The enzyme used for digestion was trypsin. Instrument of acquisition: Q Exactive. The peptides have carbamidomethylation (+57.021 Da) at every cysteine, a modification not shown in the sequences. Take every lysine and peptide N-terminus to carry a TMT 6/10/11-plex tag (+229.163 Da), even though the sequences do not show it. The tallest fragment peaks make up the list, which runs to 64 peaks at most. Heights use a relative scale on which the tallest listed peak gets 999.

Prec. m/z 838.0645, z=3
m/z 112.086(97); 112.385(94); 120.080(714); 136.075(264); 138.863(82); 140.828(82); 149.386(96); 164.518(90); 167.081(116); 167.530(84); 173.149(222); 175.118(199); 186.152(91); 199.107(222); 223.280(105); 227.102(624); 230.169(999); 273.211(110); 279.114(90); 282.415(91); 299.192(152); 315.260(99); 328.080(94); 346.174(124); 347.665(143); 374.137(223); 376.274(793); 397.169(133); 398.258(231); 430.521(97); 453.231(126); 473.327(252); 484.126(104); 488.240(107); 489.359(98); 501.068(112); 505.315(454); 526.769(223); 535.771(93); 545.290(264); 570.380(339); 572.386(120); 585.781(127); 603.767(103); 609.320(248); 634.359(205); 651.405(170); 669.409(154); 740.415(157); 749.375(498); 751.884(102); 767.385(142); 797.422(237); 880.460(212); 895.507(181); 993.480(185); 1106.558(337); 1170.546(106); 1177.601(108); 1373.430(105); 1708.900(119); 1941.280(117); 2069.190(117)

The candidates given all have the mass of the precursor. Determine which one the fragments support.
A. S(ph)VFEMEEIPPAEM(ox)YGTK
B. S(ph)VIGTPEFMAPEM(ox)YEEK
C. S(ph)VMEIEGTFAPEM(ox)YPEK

The answer is B, S(ph)VIGTPEFMAPEM(ox)YEEK.

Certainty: 0.99
Peaks accounted for: 120.080 (imm. F) | 136.075 (imm. Y) | 230.169 (tag ion) | 374.137 (PEM(ox) internal) | 376.274 (y1) | 397.169 (b1) | 398.258 (b2-H3PO4) | 505.315 (y2) | 585.781 (y7++) | 609.320 (b3) | 634.359 (y3) | 669.409 (b5-H3PO4) | 749.375 (b5-H2O) | 767.385 (b5) | 797.422 (y4) | 880.460 (y5-CH4SO) | 895.507 (b7-H3PO4) | 993.480 (b7) | 1106.558 (y7-CH4SO) | 1170.546 (y7)